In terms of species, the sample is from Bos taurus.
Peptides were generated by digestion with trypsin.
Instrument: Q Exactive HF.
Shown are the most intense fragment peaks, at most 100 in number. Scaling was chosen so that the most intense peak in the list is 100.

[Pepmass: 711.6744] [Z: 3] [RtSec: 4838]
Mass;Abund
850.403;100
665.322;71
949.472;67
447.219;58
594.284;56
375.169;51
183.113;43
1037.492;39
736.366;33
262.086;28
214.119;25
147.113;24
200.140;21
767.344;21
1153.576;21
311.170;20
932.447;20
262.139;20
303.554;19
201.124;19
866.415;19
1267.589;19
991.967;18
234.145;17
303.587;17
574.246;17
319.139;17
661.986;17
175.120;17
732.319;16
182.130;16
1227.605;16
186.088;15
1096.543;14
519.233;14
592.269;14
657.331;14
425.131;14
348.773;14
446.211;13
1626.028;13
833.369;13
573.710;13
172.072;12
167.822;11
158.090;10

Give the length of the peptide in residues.
20 residues in total.

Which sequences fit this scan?
M(ox)NLASSFVNGFVNAAFGQDK
Confidence: 99%

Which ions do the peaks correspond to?
147.11 y1 | 172.07 internal NG | 186.09 internal NA | 214.12 internal VN | 262.09 b2 | 262.14 y2 | 311.17 b3-CH4SO | 319.14 internal NGF | 375.17 b3 | 446.21 b4 | 447.22 y4 | 594.28 y5 | 665.32 y6 | 736.37 y7 | 767.34 b7 | 833.37 y8-NH3 | 850.40 y8 | 866.42 b8 | 932.45 y9-NH3 | 949.47 y9 | 1037.49 b10 | 1096.54 y10 | 1153.58 y11 | 1267.59 y12

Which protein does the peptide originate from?
26S proteasome non-ATPase regulatory subunit 2 (PSMD2, P56701), residues 370 to 389.